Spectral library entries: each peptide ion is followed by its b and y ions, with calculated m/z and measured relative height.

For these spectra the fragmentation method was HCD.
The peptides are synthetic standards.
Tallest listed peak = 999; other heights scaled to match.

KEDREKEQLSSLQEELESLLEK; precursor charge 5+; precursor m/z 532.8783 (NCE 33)
-----
147.113 [400] "y1"
258.145 [233] "b2"
276.155 [366] "y2"
373.172 [33] "b3"
389.239 [422] "y3"
416.245 [89] "y7^2"
444.225 [144] "b11^3"
481.919 [144] "b12^3"
502.324 [144] "y4"
522.259 [67] "b8^2"
524.606 [366] "b13^3"
567.620 [189] "b14^3"
578.801 [178] "b9^2"
589.356 [688] "y5"
610.634 [100] "b15^3"
622.318 [133] "b10^2"
648.329 [155] "b16^3"
658.315 [100] "b5"
665.833 [744] "b11^2"
709.375 [78] "y12^2"
718.398 [855] "y6"
722.376 [999] "b12^2"
786.410 [755] "b6"
831.482 [522] "y7"
850.926 [366] "b14^2"
915.453 [166] "b7"
960.525 [78] "y8"
1089.567 [55] "y9"
-----

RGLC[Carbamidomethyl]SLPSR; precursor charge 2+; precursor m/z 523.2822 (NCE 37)
-----
175.119 [999] "y1"
214.130 [30] "b2"
262.151 [40] "y2"
287.642 [30] "b5^2"
327.214 [50] "b3"
359.204 [290] "y3"
472.288 [110] "y4"
487.245 [100] "b4"
559.320 [190] "y5"
574.277 [599] "b5"
687.361 [809] "b6"
719.350 [240] "y6"
784.413 [20] "b7"
832.435 [170] "y7"
871.445 [220] "b8"
889.456 [589] "y8"
-----

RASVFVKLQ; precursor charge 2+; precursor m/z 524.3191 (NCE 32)
-----
147.076 [569] "y1"
260.160 [490] "y2"
388.255 [150] "y3"
414.246 [80] "b4"
451.285 [639] "b8^2"
561.314 [360] "b5"
660.383 [999] "b6"
788.478 [829] "b7"
901.562 [170] "b8"
-----

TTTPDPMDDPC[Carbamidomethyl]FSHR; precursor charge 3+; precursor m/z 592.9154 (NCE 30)
-----
175.119 [80] "y1"
203.103 [180] "b2"
312.178 [60] "y2"
399.210 [120] "y3"
402.185 [579] "y6^2"
459.698 [70] "y7^2"
517.211 [20] "y8^2"
546.278 [170] "y4"
582.732 [40] "y9^2"
631.258 [999] "y10^2"
688.772 [130] "y11^2"
706.309 [90] "y5"
737.298 [320] "y12^2"
787.822 [180] "y13^2"
803.362 [679] "y6"
918.389 [120] "y7"
1033.416 [170] "y8"
1164.456 [20] "y9"
1261.509 [130] "y10"
-----

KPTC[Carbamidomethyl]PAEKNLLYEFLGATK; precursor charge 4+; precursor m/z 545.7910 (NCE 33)
-----
147.113 [180] "y1"
226.155 [160] "b2"
245.155 [70] "y5^2"
248.160 [300] "y2"
318.689 [40] "y6^2"
319.198 [120] "y3"
327.203 [40] "b3"
376.219 [999] "y4"
456.734 [80] "b8^2"
464.742 [70] "y8^2"
487.233 [260] "b4"
489.303 [539] "y5"
513.755 [370] "b9^2"
570.298 [819] "b10^2"
626.840 [539] "b11^2"
636.372 [829] "y6"
655.323 [120] "b6"
708.371 [220] "b12^2"
765.414 [559] "y7"
772.893 [190] "b13^2"
784.366 [330] "b7"
846.427 [80] "b14^2"
912.461 [190] "b8"
928.477 [500] "y8"
1026.504 [70] "b9"
-----